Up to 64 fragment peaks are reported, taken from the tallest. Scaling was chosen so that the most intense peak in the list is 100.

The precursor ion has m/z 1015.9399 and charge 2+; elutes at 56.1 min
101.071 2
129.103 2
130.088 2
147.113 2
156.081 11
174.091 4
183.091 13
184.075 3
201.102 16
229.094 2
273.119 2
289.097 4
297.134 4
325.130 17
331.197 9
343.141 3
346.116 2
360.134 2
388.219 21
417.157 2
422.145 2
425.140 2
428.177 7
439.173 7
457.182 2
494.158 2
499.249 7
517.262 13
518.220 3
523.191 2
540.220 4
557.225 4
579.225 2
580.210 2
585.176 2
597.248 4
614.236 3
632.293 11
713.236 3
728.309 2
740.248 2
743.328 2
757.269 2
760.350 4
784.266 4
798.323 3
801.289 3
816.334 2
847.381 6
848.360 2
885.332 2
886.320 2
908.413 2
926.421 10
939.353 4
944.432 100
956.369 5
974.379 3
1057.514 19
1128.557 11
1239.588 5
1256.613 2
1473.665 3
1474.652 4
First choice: [Acetyl]-WNNTGC[Carbamidomethyl]QALPSQDEGPSK (0.90)
Molecular formula: C84H127N25O32S; Intensity explained: 79%; Bond coverage: 15 of 17; Protein: Polymeric immunoglobulin receptor (PIGR, P01833); Protein positions: 498-515
Fragment matches:
944.432: y(9)
388.219: y(4)
1057.514: y(10)
325.130: b(2)-H2O
201.102: a(1)
517.262: y(5)
1128.557: y(11)
632.293: y(6)
926.421: y(9)-H2O
331.197: y(3)
499.249: y(5)-H2O
439.173: b(3)-H2O
428.177: int PSQD
847.381: y(8)
1239.588: y(12)-NH3
956.369: b(8)-H2O
760.350: y(7)
540.220: b(4)-H2O
597.248: b(5)-H2O
289.097: int C[Carbamidomethyl]Q
1473.665: y(14)
343.141: b(2)
974.379: b(8)
757.269: b(6)-H2O
1256.613: y(12)
417.157: int GC[Carbamidomethyl]QA
743.328: y(7)-NH3
360.134: int C[Carbamidomethyl]QA
885.332: b(7)-H2O
147.113: y(1)
130.088: y(1)-NH3
229.094: b(1)
457.182: b(3)
346.116: int GC[Carbamidomethyl]Q
129.103: y(1)-H2O
273.119: int NTG
101.071: Q immonium
886.320: b(7)-NH3

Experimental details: Species sampled: Homo sapiens. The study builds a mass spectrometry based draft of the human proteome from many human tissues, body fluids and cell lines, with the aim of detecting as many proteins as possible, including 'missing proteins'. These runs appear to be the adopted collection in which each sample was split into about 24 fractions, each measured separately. Enzyme used for proteolysis: trypsin. The peptide ions were fragmented by HCD.